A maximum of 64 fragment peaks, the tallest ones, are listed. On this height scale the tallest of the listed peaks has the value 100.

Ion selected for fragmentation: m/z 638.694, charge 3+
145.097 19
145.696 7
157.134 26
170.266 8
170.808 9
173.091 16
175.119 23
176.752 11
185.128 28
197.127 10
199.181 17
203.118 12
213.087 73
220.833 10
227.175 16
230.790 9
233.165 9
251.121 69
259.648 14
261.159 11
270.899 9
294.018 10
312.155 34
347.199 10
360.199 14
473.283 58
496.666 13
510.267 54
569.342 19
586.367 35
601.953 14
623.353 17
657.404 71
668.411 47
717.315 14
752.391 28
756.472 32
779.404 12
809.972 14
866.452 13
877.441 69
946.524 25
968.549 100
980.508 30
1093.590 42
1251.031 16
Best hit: FMPKPVFVPDVALIANR
Probability correct: 90%
Close rivals: none in contention
Modifications: none
Chemical formula: C91H144N22O21S
Calculated monoisotopic mass: 1913.0597 Da
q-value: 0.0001
Protein: Protein O-linked-mannose beta-1,4-N-acetylglucosaminyltransferase 2 (Pomgnt2, Q8BW41)
Protein positions: 142-158
Order not shown by the fragments: F1-V8, P9-D10, A15-N16
Fragment matches: 175.119 is y1, 360.199 is y3, 473.283 is y4, 586.367 is y5, 657.404 is y6, 756.472 is y7, 968.549 is y9, 946.524 is b8, 569.342 is y5-17, 809.972 is y15-17^2, 251.121 is a2, 312.155 is int(VPD), 668.411 is int(PKPVFV)

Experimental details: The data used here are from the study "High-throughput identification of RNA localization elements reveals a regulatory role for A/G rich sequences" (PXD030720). organism=Mus musculus. Conditions of this sample: material: RNA pull-down eluate from differentiated neuronal cell lysate; extract: desthiobiotinylated RNA affinity purification. The sample was digested using trypsin. Spectra from Q Exactive HF. The peak lists were processed by MaxQuant, which moves fragments of known charge to their 1+ m/z.